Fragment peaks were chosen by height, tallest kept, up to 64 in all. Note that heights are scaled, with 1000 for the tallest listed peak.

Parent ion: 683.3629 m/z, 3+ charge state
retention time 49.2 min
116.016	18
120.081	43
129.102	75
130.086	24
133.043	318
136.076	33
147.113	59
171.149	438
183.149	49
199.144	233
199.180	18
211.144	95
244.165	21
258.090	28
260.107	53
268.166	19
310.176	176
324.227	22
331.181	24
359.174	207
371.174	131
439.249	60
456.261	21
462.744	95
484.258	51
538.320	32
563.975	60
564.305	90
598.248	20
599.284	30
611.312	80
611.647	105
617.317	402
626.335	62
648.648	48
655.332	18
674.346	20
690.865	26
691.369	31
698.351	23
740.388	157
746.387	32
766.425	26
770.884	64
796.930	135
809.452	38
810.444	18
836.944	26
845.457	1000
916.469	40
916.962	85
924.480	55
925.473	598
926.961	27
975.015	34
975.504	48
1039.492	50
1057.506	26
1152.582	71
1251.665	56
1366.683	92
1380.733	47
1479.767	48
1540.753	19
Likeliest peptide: VVC(cam)PLIDVIDDRTLEYK
Probability correct: 99%
Could also be: none close
Modified residues: carbamidomethylation on C3
Molecular formula: C91H150N22O29S
Mass error: +0.4 ppm
Share of listed intensity explained: 84%
Bonds covered: 12 of 16
Observed mass: 2047.067 Da
Stretches of unproven order: I9-D10, R12-E15
Marked peaks:
116.016	18 <?>
120.081	43 <?>
129.102	75 <y1-H2O>
130.086	24 <y1-NH3>
133.043	318 <imm. C(cam)>
136.076	33 <imm. Y>
147.113	59 <y1>
171.149	438 <a2>
183.149	49 <int. PL-CO>
199.144	233 <b2>
199.180	18 <?>
211.144	95 <int. PL>
244.165	21 <?>
258.090	28 <int. C(cam)P>
260.107	53 <int. VC(cam)>
268.166	19 <?>
310.176	176 <y2>
324.227	22 <int. PLI>
331.181	24 <a3>
359.174	207 <b3>
371.174	131 <int. C(cam)PL>
439.249	60 <?>
456.261	21 <?>
462.744	95 <y7++>
484.258	51 <int. C(cam)PLI>
538.320	32 <int. PLIDV>
563.975	60 <y14+++>
564.305	90 <y14+++ iso1>
598.248	20 <?>
599.284	30 <?>
611.312	80 <?>
611.647	105 <?>
617.317	402 <y15+++>
626.335	62 <y10++>
648.648	48 <?>
655.332	18 <?>
674.346	20 <?>
690.865	26 <?>
691.369	31 <?>
698.351	23 <?>
740.388	157 <y12++>
746.387	32 <?>
766.425	26 <?>
770.884	64 <?>
796.930	135 <y13++>
809.452	38 <y6>
810.444	18 <?>
836.944	26 <y14-NH3++>
845.457	1000 <y14++>
916.469	40 <y15-H2O++>
916.962	85 <y15-NH3++>
924.480	55 <y7>
925.473	598 <y15++>
926.961	27 <?>
975.015	34 <y16++>
975.504	48 <?>
1039.492	50 <?>
1057.506	26 <?>
1152.582	71 <y9>
1251.665	56 <y10>
1366.683	92 <y11>
1380.733	47 <?>
1479.767	48 <y12>
1540.753	19 <?>

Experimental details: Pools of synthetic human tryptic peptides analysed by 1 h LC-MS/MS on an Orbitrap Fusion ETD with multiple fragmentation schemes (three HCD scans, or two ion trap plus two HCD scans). Sample details: run type: standard. Fragment ions were generated by HCD. The sample consists of synthetic peptides.